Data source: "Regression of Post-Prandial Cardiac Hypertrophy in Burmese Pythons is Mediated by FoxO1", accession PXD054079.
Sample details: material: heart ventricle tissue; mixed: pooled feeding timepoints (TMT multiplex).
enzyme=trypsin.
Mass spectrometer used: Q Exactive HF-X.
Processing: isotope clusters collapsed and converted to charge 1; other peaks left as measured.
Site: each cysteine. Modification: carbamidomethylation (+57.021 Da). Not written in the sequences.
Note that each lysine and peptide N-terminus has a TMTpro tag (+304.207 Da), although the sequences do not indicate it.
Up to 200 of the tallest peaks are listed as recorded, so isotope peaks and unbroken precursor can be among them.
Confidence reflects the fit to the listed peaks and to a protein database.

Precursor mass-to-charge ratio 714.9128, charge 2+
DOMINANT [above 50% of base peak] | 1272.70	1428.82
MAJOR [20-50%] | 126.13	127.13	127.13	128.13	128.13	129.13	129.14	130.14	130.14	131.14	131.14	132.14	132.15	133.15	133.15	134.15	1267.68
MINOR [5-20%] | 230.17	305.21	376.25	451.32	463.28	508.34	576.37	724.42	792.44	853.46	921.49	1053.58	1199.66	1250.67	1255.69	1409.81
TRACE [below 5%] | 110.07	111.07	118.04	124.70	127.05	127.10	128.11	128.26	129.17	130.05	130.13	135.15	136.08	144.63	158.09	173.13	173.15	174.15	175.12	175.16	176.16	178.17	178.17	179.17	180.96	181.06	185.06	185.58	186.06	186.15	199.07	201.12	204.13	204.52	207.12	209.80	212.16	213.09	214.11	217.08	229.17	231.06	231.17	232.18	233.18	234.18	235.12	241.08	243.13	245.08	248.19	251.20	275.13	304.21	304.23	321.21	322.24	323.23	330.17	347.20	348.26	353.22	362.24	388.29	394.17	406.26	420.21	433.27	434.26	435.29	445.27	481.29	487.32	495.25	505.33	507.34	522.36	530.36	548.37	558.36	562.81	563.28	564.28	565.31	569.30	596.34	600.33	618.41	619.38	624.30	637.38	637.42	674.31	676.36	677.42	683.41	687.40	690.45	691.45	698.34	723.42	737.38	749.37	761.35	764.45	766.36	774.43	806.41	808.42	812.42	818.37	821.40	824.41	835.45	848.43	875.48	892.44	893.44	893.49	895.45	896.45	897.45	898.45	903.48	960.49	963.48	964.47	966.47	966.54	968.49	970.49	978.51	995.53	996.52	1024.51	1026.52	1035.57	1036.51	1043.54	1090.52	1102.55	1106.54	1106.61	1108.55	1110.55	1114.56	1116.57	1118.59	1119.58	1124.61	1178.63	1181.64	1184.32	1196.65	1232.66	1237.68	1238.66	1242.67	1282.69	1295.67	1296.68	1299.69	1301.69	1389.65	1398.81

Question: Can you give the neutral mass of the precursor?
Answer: First m/z − 1.00728, then × 2: 1427.811 Da.

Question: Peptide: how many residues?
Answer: 8 residues in total.

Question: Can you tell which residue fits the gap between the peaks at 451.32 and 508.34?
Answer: The interval measures 57.02 and matches glycine (G), residue mass 57.02.

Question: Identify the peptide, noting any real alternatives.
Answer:
#1 ASLESEGK [99%]

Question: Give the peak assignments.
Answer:
126.13 reporter ion
127.13 reporter ion
127.13 reporter ion
128.13 reporter ion
128.13 reporter ion
129.13 reporter ion
129.14 reporter ion
130.13 reporter ion
130.14 reporter ion
130.14 reporter ion
131.14 reporter ion
131.14 reporter ion
132.14 reporter ion
132.15 reporter ion
133.15 reporter ion
133.15 reporter ion
134.15 reporter ion
135.15 reporter ion
305.21 tag ion
330.17 internal-SLE
348.26 a1+
376.25 b1+
435.29 a2+
445.27 b2-H2O+
451.32 y1+
463.28 b2+
508.34 y2+
548.37 a3+
558.36 b3-H2O+
576.37 b3+
619.38 y3-H2O+
637.38 y3+
687.40 b4-H2O+
724.42 y4+
764.45 a5+
774.43 b5-H2O+
792.44 b5+
835.45 y5-H2O+
853.46 y5+
893.49 a6+
903.48 b6-H2O+
921.49 b6+
960.49 b7-H2O+
966.54 y6+
978.51 b7+
1035.57 y7-H2O+
1053.58 y7+
1428.82 precursor+

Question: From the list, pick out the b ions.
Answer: b1, b2, b3, b5, b6 and b7.